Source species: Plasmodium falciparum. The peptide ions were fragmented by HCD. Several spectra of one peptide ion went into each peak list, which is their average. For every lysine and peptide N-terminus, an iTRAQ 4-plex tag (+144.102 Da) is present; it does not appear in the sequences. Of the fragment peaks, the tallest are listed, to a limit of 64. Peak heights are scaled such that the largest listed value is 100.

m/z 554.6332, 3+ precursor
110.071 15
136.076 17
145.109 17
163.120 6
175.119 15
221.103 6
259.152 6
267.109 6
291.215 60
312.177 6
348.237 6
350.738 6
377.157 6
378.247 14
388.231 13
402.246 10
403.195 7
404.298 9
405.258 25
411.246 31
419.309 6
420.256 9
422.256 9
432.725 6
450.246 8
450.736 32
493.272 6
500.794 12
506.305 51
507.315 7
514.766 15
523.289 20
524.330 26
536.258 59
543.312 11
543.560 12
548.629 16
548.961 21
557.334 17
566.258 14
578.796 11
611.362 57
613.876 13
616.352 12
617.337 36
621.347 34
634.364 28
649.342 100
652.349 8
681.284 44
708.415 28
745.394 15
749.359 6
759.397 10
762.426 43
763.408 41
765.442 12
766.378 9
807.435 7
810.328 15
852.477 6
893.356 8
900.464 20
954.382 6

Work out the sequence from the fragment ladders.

At charge 3+, a precursor m/z of 554.6332 gives a neutral mass of 1660.878 Da.

For the y series, read from the C-terminus and start from water plus a proton (19.018):
y1 291.215: +272.197 = K(+144.10)
y2 405.258: +114.043 = N
y3 506.305: +101.047 = T
y4 634.364: +128.059 = Q
y5 763.408: +129.044 = E
y6 900.464: +137.056 = H
Delta (MH+ - last y): 761.42 = unidentified residues

The b ions, taken from the N-terminus, build up from a proton (1.007):
b1 259.152: +258.145 = N with the terminal +144.10
b3 536.258: +277.106 = a gap that could be N + Y
b4 649.342: +113.084 = L/I
b5 762.426: +113.084 = L/I

From these steps alone: N<277.106>LLHEQTNK. Mass does not tell L from I, so L stands for either.

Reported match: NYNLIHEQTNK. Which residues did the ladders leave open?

YN accounts for the 277.106 gap (calc. 277.106).
Calculated mass 1660.878 Da; observed 1660.878 Da.

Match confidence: 0.99
What each peak is: H immonium = 110.07, Y immonium = 136.08, whole tag = 145.11, b1+ = 259.15, internal HE = 267.11, y1+ = 291.22, y2-NH3+ = 388.23, y2+ = 405.26, b6++ = 450.25, y6++ = 450.74, internal LIHE = 493.27, y3+ = 506.31, y3+ isotope = 507.32, b7++ = 514.77, b3+ = 536.26, prec-H2O+++ = 548.63, prec-NH3+++ = 548.96, b8++ = 578.80, y4-H2O+ = 616.35, y4-NH3+ = 617.34, a4+ = 621.35, y4+ = 634.36, b4+ = 649.34, b5-NH3+ = 745.39, b5+ = 762.43, y5+ = 763.41, y6+ = 900.46